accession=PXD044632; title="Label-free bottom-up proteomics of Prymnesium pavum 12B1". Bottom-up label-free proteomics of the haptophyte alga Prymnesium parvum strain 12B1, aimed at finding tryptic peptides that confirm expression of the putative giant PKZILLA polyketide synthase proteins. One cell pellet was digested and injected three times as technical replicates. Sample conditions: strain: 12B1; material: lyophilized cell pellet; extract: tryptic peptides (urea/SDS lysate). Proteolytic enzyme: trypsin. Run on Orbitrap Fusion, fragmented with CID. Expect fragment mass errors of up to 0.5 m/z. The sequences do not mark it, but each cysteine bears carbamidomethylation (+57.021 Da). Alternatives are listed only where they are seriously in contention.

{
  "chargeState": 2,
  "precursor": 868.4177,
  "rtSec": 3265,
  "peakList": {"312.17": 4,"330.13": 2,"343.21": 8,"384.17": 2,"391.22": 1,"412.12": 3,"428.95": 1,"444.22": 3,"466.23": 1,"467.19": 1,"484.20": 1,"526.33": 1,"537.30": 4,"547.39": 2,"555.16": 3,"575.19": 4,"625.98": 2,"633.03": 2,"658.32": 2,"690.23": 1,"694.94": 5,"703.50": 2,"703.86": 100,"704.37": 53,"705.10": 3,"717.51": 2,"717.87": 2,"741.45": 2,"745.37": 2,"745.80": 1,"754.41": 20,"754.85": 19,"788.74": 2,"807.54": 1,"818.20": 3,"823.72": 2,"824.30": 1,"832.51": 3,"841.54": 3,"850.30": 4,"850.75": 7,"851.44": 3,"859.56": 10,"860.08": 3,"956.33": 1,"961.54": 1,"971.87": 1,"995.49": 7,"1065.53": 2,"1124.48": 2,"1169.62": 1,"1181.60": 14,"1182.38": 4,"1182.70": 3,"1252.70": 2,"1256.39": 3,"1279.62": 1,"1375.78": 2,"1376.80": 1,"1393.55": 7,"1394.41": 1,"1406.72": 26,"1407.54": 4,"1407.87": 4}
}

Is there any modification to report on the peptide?
None to report.

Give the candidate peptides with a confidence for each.
#1 EVTPGAGEYDTTATPVK, 99%

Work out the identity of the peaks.
m/z 312.17: b3-H2O
m/z 343.21: y3
m/z 444.22: y4
m/z 537.30: b6-H2O
m/z 555.16: b6
m/z 694.94: y14-H2O++
m/z 703.86: y14++
m/z 741.45: b8
m/z 745.37: y15-H2O++
m/z 754.41: y15++
m/z 832.51: y8
m/z 859.56: parent-H2O++
m/z 995.49: y9
m/z 1181.60: y11
m/z 1252.70: y12
m/z 1393.55: b14
m/z 1394.41: b14 isotope
m/z 1406.72: y14
m/z 1407.54: y14 isotope

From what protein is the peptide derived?
Flagellar associated protein (AB1Y20_010178, A0AB34K3N6), residues 159 to 175.

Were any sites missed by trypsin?
Missed cleavages: none.

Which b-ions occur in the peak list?
b6, b8 and b14.